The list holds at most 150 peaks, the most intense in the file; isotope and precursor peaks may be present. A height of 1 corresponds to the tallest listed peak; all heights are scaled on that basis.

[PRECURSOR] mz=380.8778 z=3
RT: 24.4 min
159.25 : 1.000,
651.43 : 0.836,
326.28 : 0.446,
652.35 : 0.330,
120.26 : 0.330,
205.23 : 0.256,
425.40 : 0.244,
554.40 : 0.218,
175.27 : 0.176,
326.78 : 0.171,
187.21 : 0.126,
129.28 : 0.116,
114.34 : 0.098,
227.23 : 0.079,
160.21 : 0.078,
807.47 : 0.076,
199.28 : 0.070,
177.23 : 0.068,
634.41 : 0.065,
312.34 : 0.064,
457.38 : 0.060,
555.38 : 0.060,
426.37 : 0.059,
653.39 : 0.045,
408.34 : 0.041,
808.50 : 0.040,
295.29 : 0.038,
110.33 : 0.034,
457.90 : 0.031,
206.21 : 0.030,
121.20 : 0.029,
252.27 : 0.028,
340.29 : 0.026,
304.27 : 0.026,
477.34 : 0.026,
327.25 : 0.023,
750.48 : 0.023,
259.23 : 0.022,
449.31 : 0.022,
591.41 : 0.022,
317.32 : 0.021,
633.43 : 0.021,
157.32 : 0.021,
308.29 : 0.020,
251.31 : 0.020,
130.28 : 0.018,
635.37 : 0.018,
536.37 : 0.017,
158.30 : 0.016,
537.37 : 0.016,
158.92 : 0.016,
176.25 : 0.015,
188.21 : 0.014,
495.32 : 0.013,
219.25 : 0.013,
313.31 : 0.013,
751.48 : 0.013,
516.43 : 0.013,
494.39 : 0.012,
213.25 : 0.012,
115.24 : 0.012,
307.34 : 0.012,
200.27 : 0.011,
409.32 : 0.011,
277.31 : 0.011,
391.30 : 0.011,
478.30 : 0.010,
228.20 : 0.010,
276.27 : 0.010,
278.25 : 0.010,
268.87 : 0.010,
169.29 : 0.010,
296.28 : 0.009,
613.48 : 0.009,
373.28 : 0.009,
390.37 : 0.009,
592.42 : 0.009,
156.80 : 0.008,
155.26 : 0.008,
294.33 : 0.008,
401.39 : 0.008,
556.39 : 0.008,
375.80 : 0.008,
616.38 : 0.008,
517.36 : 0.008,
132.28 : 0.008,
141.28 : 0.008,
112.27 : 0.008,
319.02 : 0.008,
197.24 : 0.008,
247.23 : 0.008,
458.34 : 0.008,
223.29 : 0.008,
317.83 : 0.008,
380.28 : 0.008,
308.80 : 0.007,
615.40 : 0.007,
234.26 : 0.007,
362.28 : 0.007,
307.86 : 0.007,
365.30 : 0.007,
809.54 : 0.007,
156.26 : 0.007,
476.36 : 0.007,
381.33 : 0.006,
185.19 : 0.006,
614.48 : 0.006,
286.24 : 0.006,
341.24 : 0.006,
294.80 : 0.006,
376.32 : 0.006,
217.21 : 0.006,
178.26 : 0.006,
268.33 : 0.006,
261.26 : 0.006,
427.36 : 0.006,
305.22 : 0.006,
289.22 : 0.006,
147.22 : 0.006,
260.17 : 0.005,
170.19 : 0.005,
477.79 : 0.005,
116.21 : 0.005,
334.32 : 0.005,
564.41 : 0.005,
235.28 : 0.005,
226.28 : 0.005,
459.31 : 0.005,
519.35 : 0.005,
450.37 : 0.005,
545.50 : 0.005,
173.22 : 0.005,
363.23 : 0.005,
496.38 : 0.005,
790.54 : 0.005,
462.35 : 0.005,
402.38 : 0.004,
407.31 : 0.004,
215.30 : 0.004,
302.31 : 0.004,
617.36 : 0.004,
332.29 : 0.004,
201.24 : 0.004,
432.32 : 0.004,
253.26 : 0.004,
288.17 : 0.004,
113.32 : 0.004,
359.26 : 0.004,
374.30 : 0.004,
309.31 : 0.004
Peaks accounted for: 120.26 is F immonium | 159.25 is a_2 | 175.27 is y_1 | 187.21 is b_2 | 295.29 is y_2-17 | 312.34 is y_2 | 326.28 is y_5^2 | 408.34 is y_3-17 | 409.32 is y_3-17 isotope | 425.40 is y_3 | 426.37 is y_3 isotope | 554.40 is y_4 | 555.38 is y_4 isotope | 633.43 is y_5-18 | 634.41 is y_5-17 | 635.37 is y_5-17 isotope | 651.43 is y_5 | 652.35 is y_5 isotope | 750.48 is y_6 | 751.48 is y_6 isotope | 807.47 is y_7 | 808.50 is y_7 isotope
Rank 1: SVFGVPELHR [confident]
Molecular formula: C52H81N15O14
Monoisotopic mass: 1139.6087 Da
Source protein: Putative [LysW]-L-2-aminoadipate/[LysW]-L-glutamate phosphate reductase (lysY, A9A1K6)
Organism: Nitrosopumilus maritimus

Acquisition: Sample species: Nitrosopumilus maritimus SCM1. Digest: trypsin. For these measurements the instrument was Orbitrap Fusion. The fragment scans are low resolution (about ±0.5 m/z).